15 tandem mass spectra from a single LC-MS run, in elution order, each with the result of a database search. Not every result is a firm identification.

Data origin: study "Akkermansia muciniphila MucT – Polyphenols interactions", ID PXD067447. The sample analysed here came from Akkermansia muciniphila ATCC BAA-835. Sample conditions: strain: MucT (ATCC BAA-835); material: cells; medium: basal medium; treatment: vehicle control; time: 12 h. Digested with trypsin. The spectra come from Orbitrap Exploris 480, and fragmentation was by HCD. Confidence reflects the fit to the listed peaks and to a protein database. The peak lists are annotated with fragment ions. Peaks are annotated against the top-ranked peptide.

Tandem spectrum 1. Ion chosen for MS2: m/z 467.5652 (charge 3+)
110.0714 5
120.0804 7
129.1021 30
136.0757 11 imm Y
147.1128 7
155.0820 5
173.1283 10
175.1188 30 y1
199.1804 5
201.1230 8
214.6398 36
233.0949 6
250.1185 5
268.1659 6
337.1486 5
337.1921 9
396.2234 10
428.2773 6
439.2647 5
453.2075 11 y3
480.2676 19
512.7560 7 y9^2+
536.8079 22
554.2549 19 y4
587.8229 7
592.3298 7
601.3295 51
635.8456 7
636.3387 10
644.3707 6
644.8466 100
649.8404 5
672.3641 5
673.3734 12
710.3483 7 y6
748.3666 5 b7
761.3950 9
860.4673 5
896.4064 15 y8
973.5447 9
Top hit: VNYKADGVTYDR
Match confidence: 99%
Cleavages seen: 7 of 11

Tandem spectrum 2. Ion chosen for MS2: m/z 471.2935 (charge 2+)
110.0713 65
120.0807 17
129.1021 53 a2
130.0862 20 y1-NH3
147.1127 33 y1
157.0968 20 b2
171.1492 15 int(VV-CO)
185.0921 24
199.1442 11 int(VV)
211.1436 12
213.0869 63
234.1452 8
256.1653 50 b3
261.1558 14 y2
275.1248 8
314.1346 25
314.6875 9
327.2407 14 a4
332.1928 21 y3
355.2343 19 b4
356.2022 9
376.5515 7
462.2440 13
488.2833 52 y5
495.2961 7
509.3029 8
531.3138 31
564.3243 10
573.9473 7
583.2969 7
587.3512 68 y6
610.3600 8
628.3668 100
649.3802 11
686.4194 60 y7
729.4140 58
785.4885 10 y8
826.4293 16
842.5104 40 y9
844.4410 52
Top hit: VGVVVGVANK
Match confidence: 99%
Cleavages seen: 8 of 9

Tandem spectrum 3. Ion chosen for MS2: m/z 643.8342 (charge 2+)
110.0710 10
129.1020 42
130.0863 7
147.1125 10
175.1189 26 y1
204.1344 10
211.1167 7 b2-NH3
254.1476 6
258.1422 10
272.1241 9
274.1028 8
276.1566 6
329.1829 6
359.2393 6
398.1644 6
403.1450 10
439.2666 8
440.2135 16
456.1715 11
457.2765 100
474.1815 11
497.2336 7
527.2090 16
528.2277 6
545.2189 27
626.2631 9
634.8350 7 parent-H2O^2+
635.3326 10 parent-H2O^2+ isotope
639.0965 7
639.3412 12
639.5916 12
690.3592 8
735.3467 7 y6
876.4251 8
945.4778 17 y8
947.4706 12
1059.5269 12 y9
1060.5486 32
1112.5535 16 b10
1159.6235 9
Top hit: ARNPILNSMDR
Match confidence: 90%
Cleavages seen: 4 of 10

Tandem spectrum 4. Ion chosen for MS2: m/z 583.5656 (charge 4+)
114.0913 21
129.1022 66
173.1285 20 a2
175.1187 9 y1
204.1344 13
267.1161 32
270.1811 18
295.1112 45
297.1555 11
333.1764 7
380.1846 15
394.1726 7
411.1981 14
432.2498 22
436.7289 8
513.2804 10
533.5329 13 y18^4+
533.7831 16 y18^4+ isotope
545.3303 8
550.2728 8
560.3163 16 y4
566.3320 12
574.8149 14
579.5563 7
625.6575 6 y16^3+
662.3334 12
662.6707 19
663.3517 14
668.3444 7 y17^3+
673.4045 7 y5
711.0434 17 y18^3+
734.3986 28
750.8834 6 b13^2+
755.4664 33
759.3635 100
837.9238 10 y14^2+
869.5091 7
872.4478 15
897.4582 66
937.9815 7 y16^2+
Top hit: SLKQSLSEERDLNASLQKER
Match confidence: 90%
Cleavages seen: 8 of 19

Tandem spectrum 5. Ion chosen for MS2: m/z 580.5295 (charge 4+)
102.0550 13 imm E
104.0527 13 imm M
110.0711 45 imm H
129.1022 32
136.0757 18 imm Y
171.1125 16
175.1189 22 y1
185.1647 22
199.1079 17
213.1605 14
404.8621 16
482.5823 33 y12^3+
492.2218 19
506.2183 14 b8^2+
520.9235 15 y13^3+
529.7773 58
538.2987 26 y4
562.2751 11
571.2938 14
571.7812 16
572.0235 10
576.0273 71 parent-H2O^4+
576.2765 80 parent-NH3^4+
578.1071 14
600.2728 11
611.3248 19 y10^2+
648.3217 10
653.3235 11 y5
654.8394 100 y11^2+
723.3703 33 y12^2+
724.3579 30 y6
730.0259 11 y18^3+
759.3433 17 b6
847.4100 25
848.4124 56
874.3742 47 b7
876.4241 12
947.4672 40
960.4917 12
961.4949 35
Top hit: MDRLNEDHSMRPIADSLYR
Match confidence: 99%
Cleavages seen: 9 of 18

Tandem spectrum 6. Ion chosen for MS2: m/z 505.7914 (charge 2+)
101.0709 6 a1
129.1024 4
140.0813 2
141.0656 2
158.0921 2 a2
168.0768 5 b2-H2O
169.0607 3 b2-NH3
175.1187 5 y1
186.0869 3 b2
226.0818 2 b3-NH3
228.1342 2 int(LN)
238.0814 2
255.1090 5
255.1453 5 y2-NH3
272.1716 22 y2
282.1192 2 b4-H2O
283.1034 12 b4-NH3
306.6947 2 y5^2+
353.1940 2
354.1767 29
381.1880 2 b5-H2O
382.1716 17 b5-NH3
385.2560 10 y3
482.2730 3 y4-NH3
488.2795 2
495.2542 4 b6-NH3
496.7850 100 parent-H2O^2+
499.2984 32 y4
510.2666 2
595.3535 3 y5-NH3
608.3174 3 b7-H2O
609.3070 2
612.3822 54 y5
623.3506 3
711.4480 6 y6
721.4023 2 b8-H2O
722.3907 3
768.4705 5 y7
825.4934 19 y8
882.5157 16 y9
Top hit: QGGGVLNIPR
Match confidence: 99%
Cleavages seen: 9 of 9

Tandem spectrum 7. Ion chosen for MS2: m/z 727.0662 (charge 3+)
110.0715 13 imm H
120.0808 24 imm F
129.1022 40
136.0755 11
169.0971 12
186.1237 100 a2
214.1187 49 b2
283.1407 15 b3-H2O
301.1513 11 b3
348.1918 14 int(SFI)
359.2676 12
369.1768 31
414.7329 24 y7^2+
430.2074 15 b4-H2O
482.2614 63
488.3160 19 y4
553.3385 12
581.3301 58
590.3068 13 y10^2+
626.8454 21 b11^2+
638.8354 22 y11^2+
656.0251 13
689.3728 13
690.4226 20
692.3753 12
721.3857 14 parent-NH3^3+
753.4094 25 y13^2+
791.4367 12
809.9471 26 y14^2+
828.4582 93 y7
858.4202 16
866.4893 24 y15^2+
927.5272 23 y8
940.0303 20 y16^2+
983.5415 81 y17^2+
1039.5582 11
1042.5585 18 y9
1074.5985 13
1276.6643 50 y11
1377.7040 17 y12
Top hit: NVSFILKTPHDVPQDILSR
Match confidence: 99%
Cleavages seen: 12 of 18

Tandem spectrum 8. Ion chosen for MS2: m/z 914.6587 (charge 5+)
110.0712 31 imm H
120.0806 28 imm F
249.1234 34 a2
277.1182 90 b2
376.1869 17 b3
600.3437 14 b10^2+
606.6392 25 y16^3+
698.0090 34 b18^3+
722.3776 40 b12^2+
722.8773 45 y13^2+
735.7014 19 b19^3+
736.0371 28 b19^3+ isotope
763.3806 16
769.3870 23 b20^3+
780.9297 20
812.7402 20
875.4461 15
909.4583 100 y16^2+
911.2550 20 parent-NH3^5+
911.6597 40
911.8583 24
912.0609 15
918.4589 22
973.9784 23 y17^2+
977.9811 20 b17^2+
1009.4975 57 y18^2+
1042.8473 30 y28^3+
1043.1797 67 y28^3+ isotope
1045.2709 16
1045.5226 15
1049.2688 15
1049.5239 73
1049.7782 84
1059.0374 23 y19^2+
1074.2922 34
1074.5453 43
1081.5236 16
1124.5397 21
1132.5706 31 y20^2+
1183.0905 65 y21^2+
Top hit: FEVPSRLEKIEDPNDANHLTFVAEPFENGYGHTLGNSLRR
Match confidence: 90%
Cleavages seen: 13 of 39

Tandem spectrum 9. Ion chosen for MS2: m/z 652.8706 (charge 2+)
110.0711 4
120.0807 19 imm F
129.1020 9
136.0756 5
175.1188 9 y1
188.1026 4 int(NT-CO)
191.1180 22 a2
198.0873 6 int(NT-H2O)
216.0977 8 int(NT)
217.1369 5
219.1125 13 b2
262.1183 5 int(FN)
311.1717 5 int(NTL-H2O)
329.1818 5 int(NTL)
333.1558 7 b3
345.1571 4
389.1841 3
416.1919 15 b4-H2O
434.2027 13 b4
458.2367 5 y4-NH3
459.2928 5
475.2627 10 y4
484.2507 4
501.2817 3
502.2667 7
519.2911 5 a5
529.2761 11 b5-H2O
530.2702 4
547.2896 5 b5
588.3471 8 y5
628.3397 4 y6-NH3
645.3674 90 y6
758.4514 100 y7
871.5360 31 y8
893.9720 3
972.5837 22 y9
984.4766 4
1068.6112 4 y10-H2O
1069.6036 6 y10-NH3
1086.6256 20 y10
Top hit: AFNTLIGLNSVR
Match confidence: 99%
Cleavages seen: 8 of 11

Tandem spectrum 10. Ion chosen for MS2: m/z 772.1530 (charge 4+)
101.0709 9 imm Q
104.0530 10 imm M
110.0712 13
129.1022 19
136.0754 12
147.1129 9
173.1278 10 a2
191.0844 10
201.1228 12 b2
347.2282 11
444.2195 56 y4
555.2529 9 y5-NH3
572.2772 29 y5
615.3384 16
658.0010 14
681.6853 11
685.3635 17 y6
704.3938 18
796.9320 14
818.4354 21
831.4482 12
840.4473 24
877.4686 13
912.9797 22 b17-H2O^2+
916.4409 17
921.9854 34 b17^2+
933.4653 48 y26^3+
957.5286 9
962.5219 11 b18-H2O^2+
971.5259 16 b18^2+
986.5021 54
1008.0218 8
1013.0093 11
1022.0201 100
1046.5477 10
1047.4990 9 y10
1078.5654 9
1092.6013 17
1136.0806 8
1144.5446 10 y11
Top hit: VTSLEKNQTVADIIKDSVPSGMSIQPGDR
Match confidence: 90%
Cleavages seen: 8 of 28
Probable co-eluting peptide: SMANGLRELKHELLSYEAIDNGNSVTVK (4+), giving y1 147.1129; y3 347.2282; y7 704.3938; y8 818.4354; y10 1046.5477

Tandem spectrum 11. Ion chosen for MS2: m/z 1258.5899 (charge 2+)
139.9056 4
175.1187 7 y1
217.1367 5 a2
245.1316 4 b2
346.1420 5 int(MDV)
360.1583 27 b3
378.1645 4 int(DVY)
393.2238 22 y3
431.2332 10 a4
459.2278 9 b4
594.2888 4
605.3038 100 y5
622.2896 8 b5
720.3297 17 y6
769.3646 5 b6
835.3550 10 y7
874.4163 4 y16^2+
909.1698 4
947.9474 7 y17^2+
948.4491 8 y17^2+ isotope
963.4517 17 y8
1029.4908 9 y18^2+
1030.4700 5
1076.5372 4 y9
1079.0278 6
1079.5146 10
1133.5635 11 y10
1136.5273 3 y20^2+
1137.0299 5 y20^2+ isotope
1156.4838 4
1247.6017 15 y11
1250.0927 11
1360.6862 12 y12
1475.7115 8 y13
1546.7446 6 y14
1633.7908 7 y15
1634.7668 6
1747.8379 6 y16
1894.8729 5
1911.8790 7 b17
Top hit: LMDVYFNSADINGIKDDPDFAR
Match confidence: 99%
Cleavages seen: 18 of 21

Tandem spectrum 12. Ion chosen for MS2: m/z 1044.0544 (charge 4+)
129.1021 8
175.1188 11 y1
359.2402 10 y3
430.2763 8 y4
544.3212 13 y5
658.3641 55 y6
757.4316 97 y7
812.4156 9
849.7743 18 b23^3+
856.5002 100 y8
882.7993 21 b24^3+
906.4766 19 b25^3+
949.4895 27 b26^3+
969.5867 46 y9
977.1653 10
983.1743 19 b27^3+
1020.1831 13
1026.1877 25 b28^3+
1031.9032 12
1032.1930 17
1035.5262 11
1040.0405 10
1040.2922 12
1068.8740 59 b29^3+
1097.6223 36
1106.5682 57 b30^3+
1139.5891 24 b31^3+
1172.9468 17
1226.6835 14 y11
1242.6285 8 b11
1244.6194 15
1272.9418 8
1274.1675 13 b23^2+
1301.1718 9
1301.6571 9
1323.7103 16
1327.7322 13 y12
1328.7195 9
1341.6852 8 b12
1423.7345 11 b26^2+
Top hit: GLEEESKQLEVVKQAEQGKHDAIVAETEQLVVNNAALR
Match confidence: 90%
Cleavages seen: 16 of 37

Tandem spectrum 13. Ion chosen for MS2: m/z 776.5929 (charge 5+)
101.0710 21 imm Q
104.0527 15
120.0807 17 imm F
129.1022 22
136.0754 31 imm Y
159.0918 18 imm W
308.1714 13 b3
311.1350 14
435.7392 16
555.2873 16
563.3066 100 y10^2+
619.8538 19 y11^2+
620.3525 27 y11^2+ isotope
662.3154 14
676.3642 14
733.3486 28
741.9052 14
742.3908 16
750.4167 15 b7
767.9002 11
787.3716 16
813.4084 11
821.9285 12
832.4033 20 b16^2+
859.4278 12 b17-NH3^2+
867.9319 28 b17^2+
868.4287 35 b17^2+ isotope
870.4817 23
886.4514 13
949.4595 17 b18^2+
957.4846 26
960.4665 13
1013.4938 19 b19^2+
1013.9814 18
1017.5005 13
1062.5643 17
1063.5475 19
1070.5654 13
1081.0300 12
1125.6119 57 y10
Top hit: GHLLTVEPQDSREGSGAYQVSWNELPFNSLHALAR
Match confidence: 60%

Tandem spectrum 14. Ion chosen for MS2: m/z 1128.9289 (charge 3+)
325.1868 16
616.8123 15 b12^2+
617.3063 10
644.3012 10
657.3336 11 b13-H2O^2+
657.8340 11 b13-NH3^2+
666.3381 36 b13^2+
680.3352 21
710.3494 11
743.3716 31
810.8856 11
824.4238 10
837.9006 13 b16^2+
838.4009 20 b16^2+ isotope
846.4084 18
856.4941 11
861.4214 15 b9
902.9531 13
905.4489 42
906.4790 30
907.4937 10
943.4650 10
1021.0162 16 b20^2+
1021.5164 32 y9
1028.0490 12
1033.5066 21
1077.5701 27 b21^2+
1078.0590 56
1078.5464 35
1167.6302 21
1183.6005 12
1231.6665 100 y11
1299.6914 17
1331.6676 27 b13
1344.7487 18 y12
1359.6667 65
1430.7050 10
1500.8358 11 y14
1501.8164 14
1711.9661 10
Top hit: VGRGFATGDENKVPDMPIGVIPIDSIFSPVTR
Match confidence: 90%
Cleavages seen: 8 of 31
Probable co-eluting peptide: DFPVQGVPTELPGVAFTEAAPTQGAPFATEQGR (3+), giving b6 644.3012; b7 743.3716; y8 905.4489; y10 1033.5066; b11 1183.6005; y13 1359.6667; y14 1430.7050

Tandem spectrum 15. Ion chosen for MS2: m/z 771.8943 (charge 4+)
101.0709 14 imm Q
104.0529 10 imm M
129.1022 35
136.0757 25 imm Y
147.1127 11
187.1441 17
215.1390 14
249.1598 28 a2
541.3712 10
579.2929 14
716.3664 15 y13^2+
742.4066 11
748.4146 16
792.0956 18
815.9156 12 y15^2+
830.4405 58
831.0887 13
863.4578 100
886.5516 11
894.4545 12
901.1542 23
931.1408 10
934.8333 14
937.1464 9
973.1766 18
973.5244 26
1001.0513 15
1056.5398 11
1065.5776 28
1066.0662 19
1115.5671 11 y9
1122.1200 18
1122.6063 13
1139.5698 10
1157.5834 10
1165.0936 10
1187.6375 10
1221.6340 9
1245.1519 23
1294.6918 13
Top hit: YLQEYIKTGINMAQSAASDHDFTVLIR
Match confidence: 60%